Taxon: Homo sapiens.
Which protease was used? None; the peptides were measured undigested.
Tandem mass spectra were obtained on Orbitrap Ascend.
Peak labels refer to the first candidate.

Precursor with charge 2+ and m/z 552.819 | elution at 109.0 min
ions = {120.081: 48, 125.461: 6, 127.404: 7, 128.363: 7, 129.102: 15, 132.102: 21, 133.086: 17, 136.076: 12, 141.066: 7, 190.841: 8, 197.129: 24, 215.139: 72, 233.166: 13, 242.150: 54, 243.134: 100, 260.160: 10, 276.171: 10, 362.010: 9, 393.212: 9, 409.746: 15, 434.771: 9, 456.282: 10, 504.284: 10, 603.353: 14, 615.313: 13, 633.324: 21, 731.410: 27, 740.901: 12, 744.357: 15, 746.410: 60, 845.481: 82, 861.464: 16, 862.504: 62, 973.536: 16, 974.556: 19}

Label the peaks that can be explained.
y(1)+ +L (132.102), y(2)+ +Q (260.160), y(7)+ (862.504), b(2)+ +LE (243.134), b(5)+ +FKD (633.324), b(6)+ +L (746.410), b(7)+ +V (845.481), b(8)+ +Q (973.536), y(2)-H2O+ (242.150), b(5)-H2O+ (615.313), a(2)+ (215.139), int(FK) (276.171), int(KDLV) (456.282), int(FKDL) (504.284), immonium F (120.081)

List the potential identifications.
LEFKDLVQL
Posterior probability: 99%
Competing matches: nothing close

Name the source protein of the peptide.
Small subunit processome component 20 homolog (UTP20, O75691), residues 1556 to 1564.

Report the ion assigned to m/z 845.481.
m/z 845.481 is b(7)+: the first 7 residues (LEFKDLV), charge 1+.